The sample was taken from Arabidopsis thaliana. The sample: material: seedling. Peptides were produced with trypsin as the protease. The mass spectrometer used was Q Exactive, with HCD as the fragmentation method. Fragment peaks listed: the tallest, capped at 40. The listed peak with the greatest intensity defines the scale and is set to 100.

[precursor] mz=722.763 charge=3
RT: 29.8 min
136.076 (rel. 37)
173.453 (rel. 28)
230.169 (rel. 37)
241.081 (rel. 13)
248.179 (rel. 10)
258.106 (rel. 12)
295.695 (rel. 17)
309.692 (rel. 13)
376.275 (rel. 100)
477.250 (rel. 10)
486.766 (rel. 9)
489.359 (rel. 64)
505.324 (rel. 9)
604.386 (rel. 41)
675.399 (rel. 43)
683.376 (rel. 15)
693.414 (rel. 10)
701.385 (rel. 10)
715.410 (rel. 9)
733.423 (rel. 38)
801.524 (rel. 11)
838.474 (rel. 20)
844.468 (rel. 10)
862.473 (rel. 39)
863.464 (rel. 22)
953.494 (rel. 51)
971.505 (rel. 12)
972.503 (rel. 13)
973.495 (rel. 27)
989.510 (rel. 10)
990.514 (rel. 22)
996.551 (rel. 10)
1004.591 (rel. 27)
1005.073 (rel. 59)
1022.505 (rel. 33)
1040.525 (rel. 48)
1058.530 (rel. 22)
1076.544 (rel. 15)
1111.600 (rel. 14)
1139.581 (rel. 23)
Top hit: not identified